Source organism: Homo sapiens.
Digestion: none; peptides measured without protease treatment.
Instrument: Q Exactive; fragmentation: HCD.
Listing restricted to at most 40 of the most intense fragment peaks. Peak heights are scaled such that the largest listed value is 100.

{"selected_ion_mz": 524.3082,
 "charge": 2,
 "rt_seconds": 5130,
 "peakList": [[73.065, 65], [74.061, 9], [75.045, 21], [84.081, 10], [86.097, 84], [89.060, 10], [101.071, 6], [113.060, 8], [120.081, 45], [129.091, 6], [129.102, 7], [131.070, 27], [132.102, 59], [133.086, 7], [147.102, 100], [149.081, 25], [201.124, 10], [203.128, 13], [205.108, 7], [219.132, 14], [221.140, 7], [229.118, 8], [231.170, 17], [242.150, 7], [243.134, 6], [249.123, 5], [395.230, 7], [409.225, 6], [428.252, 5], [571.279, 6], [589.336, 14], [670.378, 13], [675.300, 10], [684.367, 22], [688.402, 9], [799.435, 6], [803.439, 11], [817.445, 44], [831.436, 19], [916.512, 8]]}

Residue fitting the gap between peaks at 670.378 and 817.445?
That is a gap of 147.067, so it matches phenylalanine (F) (residue mass 147.068).

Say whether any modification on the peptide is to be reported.
No reportable modification.

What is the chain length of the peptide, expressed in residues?
9 residues in total.

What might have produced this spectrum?
VEKAIEFVL
Assignment confidence: very strong, 99%

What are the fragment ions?
ion	m/z
imm(K-17)	84.081
imm(L/I)	86.097
imm(F)	120.081
y1	132.102
a2	201.124
b2	229.118
y2	231.170
b7^2	409.225
b4	428.252
b6	670.378
b7-18	799.435
b7	817.445
b8	916.512

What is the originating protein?
Geranylgeranyl transferase type-2 subunit beta (RABGGTB, P53611), residues 164 to 172.